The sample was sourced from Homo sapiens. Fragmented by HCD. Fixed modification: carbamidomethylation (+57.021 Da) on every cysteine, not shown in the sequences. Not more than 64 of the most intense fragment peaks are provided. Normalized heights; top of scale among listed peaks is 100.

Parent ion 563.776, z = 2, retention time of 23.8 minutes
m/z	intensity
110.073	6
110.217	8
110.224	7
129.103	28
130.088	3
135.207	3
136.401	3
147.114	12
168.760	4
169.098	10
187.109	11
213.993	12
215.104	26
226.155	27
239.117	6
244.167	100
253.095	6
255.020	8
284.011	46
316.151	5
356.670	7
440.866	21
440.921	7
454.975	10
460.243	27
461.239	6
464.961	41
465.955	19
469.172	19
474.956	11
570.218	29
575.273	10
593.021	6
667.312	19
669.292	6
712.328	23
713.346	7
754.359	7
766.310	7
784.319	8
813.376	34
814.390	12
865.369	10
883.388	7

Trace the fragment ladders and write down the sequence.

The neutral mass calculated from the precursor m/z 563.776 and charge 2+ is 1125.537 Da.

y ladder as read from the C-terminus, with water plus a proton (19.018) as the base:
y1 147.114: +128.096 = K
y2 244.167: +97.053 = P
y4 460.243: +216.076 = a gap that could be D + T, or E + S
y5 575.273: +115.030 = D
y6 712.328: +137.055 = H
y7 813.376: +101.048 = T
From the last y ion to the intact peptide (MH+): 313.17 = residues not identified by this step

b fragments, read from the N-terminus, starting with one proton (1.007):
b2 215.104: +214.097 = a gap that could be D + V
b ion 667.312: +452.208 = residues not identified by this step
b ion 883.388: +216.076 = a gap that could be D + T, or E + S
Final b -> MH+ less water: 225.15 = a gap that could be K + P

Between the cleavages of b 215.104 and y 813.376, by the precursor mass: 99.07 = V

Putting the steps together: [214.097]VTHD[216.076]PK. This is not a full sequence.

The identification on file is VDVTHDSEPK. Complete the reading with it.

VD accounts for the 214.097 gap (calc. 214.095).
SE accounts for the 216.076 gap (calc. 216.075).
Peptide mass: 1125.530 Da (calculated).

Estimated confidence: secure, 99%
Fragment ions:
* 110.073 = immonium H
* 129.103 = y(1)-H2O
* 130.088 = y(1)-NH3
* 147.114 = y(1)
* 187.109 = a(2)
* 215.104 = b(2)
* 226.155 = y(2)-H2O
* 239.117 = internal TH
* 244.167 = y(2)
* 253.095 = internal HD
* 316.151 = internal DVT
* 356.670 = y(6)^2
* 460.243 = y(4)
* 469.172 = internal HDSE
* 575.273 = y(5)
* 667.312 = b(6)
* 712.328 = y(6)
* 813.376 = y(7)
* 865.369 = b(8)-H2O
* 883.388 = b(8)